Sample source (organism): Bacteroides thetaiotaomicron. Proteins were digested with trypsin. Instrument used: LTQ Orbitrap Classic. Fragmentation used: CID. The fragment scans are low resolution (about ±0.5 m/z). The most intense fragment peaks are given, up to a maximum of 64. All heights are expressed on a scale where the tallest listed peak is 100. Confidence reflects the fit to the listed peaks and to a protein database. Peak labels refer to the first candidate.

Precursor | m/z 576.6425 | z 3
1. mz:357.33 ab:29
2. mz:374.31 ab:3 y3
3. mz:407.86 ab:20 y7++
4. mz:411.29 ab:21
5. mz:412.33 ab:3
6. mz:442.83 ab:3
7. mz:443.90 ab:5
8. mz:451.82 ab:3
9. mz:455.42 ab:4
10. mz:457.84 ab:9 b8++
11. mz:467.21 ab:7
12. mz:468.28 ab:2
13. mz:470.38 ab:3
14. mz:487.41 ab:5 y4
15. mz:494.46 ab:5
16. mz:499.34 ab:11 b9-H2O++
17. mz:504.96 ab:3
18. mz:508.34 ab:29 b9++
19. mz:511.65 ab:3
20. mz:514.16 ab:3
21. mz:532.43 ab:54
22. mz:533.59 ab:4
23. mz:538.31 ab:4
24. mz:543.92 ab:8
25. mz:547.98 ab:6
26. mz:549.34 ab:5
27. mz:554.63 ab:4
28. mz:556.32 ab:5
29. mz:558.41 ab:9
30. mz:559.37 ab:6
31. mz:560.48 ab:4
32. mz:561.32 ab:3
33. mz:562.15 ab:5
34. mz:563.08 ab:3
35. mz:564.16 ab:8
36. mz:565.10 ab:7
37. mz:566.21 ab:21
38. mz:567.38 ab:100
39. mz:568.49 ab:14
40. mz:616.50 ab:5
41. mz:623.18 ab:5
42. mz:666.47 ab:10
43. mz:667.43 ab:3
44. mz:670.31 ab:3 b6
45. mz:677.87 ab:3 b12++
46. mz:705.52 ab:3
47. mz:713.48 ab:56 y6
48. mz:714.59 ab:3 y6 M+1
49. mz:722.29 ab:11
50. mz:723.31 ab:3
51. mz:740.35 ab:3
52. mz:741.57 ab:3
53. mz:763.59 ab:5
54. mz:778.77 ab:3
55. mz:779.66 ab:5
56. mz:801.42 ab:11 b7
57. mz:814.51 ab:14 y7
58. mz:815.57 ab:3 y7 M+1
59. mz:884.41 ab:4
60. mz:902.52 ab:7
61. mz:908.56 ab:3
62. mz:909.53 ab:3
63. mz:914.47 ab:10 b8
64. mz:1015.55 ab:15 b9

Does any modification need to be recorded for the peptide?
No.

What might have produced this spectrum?
VGREDLMITPELQAR (0.99)